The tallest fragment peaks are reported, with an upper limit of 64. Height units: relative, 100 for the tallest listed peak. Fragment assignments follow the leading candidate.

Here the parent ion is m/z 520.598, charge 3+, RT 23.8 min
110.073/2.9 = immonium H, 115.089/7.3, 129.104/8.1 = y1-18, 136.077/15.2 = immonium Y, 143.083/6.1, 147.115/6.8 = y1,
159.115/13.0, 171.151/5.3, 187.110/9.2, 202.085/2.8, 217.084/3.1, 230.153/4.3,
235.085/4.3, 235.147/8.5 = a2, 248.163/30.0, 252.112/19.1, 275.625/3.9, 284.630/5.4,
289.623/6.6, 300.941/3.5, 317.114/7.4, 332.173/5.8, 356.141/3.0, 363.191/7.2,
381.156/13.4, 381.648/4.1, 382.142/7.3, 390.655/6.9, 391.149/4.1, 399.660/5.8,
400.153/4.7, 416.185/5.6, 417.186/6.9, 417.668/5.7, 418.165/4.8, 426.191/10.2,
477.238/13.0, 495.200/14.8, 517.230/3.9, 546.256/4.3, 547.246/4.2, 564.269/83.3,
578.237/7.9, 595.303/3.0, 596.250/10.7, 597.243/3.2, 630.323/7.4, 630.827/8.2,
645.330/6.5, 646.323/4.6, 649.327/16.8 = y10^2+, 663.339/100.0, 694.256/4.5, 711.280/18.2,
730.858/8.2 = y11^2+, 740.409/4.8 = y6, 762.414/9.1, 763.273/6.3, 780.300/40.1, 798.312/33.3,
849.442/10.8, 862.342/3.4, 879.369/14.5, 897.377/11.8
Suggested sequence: VYYQEHPERNPK - 90%
Modified residues: none
Chemical formula: C70H102N20O21
Calculated monoisotopic mass: 1558.7528 Da
Intensity explained: 10%
Cleavages seen: 4 of 11
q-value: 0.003

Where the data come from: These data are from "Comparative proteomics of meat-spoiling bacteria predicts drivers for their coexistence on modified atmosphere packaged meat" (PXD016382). Experimental condition: material: bacterial cells; medium: meat simulation medium; time: exponential growth phase. The proteins underwent trypsin digestion. Instrument: Q Exactive HF-X; fragmentation: HCD.